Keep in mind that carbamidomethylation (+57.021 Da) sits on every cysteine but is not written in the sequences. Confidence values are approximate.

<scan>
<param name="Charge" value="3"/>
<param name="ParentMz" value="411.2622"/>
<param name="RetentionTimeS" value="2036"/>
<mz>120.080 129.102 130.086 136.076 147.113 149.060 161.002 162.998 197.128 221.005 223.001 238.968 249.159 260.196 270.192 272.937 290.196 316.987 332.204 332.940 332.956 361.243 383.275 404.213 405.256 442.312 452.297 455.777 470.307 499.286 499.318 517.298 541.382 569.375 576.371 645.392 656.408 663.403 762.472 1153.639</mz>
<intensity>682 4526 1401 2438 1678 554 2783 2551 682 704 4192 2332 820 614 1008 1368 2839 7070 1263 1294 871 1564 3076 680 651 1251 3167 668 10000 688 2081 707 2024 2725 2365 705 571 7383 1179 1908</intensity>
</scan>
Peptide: RLLSVSSKTLK, confident, 99%
Mods: none; Formula: C54H102N16O16; Mass error: -1.0 ppm; Backbone bonds with an ion: 8 of 10; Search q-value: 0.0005; From protein: Ubiquitin carboxyl-terminal hydrolase 47 (USP47, Q96K76); Location: 772-782; Taxon: Homo sapiens
Ion assignments: [(129.102, "y1-H2O"), (130.086, "y1-NH3"), (147.113, "y1"), (260.196, "y2"), (270.192, "b2"), (332.204, "y6^2+"), (361.243, "y3"), (383.275, "b3"), (404.213, "internal SSKT"), (405.256, "p-H2O^3+"), (442.312, "a4"), (452.297, "b4-H2O"), (470.307, "b4"), (541.382, "a5"), (569.375, "b5"), (576.371, "y5"), (645.392, "y6-H2O"), (656.408, "b6"), (663.403, "y6"), (762.472, "y7")]

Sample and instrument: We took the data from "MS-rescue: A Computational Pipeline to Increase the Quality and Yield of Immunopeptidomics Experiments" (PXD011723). The sample was sourced from Homo sapiens. Protease treatment was omitted before the peptides were measured. MS instrument: Orbitrap Fusion Lumos.